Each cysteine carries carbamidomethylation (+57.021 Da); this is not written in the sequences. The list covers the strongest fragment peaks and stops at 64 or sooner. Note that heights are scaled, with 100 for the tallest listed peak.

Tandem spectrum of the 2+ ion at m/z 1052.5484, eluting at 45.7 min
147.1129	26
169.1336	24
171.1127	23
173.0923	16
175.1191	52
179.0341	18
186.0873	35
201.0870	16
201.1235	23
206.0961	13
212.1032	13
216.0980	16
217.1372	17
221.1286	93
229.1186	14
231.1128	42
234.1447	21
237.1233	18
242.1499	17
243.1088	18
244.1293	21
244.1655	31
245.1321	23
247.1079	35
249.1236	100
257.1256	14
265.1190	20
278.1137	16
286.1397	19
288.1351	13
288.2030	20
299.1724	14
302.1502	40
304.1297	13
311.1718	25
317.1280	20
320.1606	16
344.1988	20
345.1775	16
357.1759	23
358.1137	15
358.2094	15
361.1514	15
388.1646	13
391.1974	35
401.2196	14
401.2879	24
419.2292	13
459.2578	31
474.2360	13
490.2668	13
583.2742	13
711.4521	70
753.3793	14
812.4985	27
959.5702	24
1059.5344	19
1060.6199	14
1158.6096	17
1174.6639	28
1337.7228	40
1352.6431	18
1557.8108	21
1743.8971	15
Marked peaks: 175.1191 is y(1); 288.2030 is y(2); 401.2879 is y(3); 711.4521 is y(6); 812.4985 is y(7); 959.5702 is y(8); 1060.6199 is y(9); 1174.6639 is y(10); 1337.7228 is y(11); 1557.8108 is y(13); 249.1236 is b(2); 419.2292 is b(4); 231.1128 is b(2)-H2O; 344.1988 is b(3)-H2O; 401.2196 is b(4)-H2O; 221.1286 is a(2); 243.1088 is internal-GQG; 299.1724 is internal-IGQ; 311.1718 is internal-PNV
Assignment: TFIGQGYYNTFTPNVILR - firm
Modified residues: none | Precursor error: +1.6 ppm | Matched intensity: 43% | Cleavages seen: 12 of 17 | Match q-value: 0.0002 | Taxon: Vibrio anguillarum | Precursor neutral mass: 2103.082 Da | Order not shown by the fragments: T1-F2, I3-G4, G6-Y7, P13-V15
Probable co-eluting peptide: FTAAVDIQVVGDDLTVTNPK [z=2] - 147.1129 is y(1); 244.1655 is y(2); 320.1606 is b(3); 358.2094 is y(3); 391.1974 is b(4); 459.2578 is y(4); 490.2668 is b(5); 1059.5344 is y(10)

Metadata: The sample under study is from Vibrio anguillarum. Proteolysis was carried out with trypsin. These are HCD spectra acquired on Q Exactive.